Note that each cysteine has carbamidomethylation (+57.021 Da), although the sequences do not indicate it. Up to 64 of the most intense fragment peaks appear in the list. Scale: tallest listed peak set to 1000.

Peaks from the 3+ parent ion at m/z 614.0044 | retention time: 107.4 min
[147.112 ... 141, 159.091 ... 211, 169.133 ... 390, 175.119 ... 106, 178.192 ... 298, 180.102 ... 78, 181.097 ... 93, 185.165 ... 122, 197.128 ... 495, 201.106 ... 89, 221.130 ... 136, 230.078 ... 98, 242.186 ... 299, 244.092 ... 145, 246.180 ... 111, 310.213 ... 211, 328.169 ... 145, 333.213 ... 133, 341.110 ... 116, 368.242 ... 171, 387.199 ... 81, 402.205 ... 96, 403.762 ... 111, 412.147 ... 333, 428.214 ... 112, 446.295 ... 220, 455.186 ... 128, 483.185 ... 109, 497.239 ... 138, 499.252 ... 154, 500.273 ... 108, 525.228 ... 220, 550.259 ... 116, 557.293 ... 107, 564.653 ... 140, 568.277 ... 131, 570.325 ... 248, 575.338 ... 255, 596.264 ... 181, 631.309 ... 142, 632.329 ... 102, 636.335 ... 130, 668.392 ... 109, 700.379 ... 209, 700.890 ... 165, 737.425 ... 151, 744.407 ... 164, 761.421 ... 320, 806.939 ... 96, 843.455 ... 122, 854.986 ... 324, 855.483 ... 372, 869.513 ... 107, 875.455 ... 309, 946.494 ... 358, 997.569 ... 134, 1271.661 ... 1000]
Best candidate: MPVIKPDIANWELSVK
Match probability: 99%
PTMs: none
Chemical formula: C85H138N20O23S
Monoisotopic mass: 1838.9964 Da
Precursor mass error: -2.8 ppm
Explained intensity: 44%
Bonds covered: 12 of 15
Taxon: Homo sapiens
Observed mass: 1838.991 Da
Order not fixed by the main ion series: P2-V3, P6-I8
Peak annotations: 147.112 y1, 246.180 y2, 333.213 y3, 446.295 y4, 575.338 y5, 761.421 y6, 875.455 y7, 946.494 y8, 1271.661 y11, 636.335 y11^2+, 700.379 y12^2+, 854.986 y15^2+, 570.325 y15^3+, 328.169 b3, 201.106 a2, 310.213 int(PVI), 159.091 imm W, 855.483 y15^2+ isotope

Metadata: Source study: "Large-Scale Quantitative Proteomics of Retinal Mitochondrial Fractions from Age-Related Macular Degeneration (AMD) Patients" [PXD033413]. Sample: Homo sapiens. Sample details: material: retinal pigment epithelium, organelle-enriched fraction; clinical group: early AMD (Minnesota Grading System stage 2). Enzyme used for proteolysis: trypsin. Instrument for these spectra: Orbitrap Fusion Lumos.